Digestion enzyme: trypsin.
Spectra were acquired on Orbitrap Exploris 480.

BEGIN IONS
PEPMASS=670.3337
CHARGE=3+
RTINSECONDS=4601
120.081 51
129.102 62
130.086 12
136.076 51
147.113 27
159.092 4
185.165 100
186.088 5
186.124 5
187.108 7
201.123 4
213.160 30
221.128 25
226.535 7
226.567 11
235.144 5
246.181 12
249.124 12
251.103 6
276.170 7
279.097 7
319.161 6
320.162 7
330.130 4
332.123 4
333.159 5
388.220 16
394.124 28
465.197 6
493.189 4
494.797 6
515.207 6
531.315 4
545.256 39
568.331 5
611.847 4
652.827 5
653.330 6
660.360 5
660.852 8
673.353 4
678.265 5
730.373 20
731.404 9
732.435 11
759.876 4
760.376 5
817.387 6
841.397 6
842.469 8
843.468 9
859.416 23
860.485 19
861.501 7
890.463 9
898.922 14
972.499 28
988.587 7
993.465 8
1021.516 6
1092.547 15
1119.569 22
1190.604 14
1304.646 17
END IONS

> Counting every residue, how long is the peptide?
Number of residues: 18.

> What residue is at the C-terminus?
Lysine, K.

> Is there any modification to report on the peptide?
No, there is none to report.

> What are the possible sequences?
LVYDDVNAFLEGKPEGDK
Certainty: confident, 99%

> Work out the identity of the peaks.
147.113	y_1
319.161	y_3
545.256	y_5
673.353	y_6
730.373	y_7
859.416	y_8
972.499	y_9
1119.569	y_10
1190.604	y_11
1304.646	y_12
652.827	y_12^2
759.876	y_14^2
817.387	y_15^2
898.922	y_16^2
213.160	b_2
129.102	y_1-H2O
130.086	y_1-NH3
841.397	y_8-H2O
185.165	a_2
186.088	NA internal
186.124	GK internal
251.103	YD-CO internal
279.097	YD internal
330.130	DDV internal
394.124	YDD internal
493.189	VYDD internal
120.081	F immonium
136.076	Y immonium
653.330	y_12^2 M+1
760.376	y_14^2 M+1

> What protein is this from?
Ribonuclease R (rnr, H9UB40), residues 363 to 380.

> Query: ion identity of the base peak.
The peak at m/z 185.165 belongs to a_2, i.e. the first 2 residues (LV), charge 1+, minus CO.

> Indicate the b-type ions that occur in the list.
b2.

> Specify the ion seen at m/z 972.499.
m/z 972.499 = y_9; the last 9 residues (LEGKPEGDK), charge 1+.